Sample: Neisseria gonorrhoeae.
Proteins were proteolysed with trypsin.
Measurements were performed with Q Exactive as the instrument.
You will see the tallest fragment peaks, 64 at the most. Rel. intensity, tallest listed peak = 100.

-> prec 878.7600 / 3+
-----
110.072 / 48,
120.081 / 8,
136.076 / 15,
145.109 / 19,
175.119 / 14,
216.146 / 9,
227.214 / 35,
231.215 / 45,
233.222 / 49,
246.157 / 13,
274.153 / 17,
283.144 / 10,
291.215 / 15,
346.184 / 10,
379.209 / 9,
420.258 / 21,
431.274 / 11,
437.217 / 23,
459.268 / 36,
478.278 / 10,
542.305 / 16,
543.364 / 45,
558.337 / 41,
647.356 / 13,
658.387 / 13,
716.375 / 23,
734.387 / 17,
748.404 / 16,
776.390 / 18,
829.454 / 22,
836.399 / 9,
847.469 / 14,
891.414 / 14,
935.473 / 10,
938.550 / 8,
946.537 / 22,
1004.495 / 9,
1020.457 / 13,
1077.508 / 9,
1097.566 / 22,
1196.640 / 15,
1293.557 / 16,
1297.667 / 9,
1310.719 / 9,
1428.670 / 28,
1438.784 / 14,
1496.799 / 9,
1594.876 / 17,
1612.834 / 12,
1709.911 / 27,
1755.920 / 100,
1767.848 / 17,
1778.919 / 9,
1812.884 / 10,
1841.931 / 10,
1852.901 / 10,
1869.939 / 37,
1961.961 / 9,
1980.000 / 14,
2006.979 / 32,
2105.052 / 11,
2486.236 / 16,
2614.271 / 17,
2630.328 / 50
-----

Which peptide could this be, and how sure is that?
[iTRAQ4plex]-EYPISLVLNHQGVN[Deamidated]C[Carbamidomethyl]HVFYAE - 95%

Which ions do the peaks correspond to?
110.07 -> Imm-H, 120.08 -> Imm-F, 136.08 -> Imm-Y, 145.11 -> cleaved tag, 246.16 -> a1+, 274.15 -> b1+, 437.22 -> b2+, 647.36 -> b4+, 716.38 -> b5-H2O+, 734.39 -> b5+, 748.40 -> b12++, 829.45 -> b6-H2O+, 847.47 -> b6+, 935.47 -> b15++, 946.54 -> b7+, 1310.72 -> b10+, 1438.78 -> b11+, 1594.88 -> b13+, 1709.91 -> b14+, 1841.93 -> a15+, 1852.90 -> b15-NH3+, 1869.94 -> b15+, 2006.98 -> b16+

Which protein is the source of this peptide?
6-phosphogluconolactonase (pgl, A0A1D3F2S1), residues 211 to 231.

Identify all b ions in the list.
b1, b2, b4, b5, b6, b7, b10, b11, b12, b13, b14, b15 and b16.